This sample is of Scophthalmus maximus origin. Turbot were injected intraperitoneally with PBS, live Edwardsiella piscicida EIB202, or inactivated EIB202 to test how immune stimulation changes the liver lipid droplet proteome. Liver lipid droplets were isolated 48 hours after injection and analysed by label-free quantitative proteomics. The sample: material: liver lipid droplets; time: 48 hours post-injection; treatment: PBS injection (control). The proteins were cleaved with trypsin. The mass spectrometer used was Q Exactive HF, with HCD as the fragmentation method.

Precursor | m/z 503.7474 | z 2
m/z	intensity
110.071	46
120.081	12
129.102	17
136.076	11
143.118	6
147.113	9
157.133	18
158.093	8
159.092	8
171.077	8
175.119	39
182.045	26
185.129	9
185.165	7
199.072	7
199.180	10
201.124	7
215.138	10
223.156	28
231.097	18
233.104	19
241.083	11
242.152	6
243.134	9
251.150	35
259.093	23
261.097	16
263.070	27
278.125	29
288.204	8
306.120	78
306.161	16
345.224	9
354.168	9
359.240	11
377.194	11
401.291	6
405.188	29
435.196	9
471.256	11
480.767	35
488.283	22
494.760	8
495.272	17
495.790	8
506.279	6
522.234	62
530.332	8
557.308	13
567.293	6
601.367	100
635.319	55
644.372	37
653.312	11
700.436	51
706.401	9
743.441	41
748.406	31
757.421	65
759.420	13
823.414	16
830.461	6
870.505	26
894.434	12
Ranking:
#1 EEILSEMR: confident, 99%
Modifications: none | Formula: C41H71N11O16S | Error: +0.1 ppm | Bonds covered: 6 of 7 | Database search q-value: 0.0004 | Stretches of unproven order: none
Labelled peaks: y1 at 175.119; y2 at 306.161; y3 at 435.196; y4 at 522.234; y5 at 635.319; y6 at 748.406; b2 at 259.093; y1-NH3 at 158.093; b2-H2O at 241.083; b3-H2O at 354.168; a2 at 231.097
Further peaks fit a co-eluting peptide: IAGLM(ox)AM(ox)IR, charge 2, m/z 504.27; its peaks: b2 at 185.129; b3 at 242.152; y2 at 288.204; y4 at 506.279; y5 at 653.312; y7 at 823.414